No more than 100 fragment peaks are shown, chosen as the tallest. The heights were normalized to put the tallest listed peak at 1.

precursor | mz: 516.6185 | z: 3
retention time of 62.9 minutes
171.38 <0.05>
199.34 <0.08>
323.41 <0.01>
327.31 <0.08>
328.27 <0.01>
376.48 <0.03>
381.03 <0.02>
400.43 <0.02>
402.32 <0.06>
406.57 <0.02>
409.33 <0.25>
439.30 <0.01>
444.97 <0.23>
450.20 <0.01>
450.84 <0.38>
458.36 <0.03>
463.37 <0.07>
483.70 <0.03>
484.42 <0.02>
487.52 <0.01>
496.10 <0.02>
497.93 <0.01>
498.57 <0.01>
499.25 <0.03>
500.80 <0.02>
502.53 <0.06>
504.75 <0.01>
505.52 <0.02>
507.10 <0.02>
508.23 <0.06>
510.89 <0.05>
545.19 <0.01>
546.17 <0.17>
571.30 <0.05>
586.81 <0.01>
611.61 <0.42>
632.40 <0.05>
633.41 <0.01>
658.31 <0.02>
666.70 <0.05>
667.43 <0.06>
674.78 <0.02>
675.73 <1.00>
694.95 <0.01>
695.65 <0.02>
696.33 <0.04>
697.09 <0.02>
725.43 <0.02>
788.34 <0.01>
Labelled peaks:
- y_6^2, 502.53
- y_7^2, 546.17
- y_8^2, 611.61
- y_9^2, 675.73
- y_9^3, 450.84
- b_2, 199.34
- b_3, 327.31
- b_4, 458.36
- a_2, 171.38
- p-H2O^3, 510.89
Sequences that fit:
  VVQMSNEDIK(tmt)R, firm, 99%
Modifications: a TMT 6/10/11-plex tag on K10
Formula: C62[13C]4H115N18[15N]O21S
Calculated monoisotopic mass: 1546.8340 Da
Error: -0.2 ppm
Intensity explained: 62%
Bonds covered: 4 of 10
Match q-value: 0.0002
Taxon: Mus musculus
Precursor neutral mass: 1546.834 Da
Residues the ladder does not order: N6-R11

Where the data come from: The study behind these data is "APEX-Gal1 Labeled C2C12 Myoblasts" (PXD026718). The material is from Mus musculus. Recorded for this sample: strain: C2C12; material: myoblast cells; treatment: APEX-galectin-1 proximity labeling; extract: streptavidin enrichment of biotinylated proteins. The enzyme used for digestion was trypsin. Instrument = Orbitrap Fusion; fragmentation = CID. Expect fragment mass errors of up to 0.5 m/z.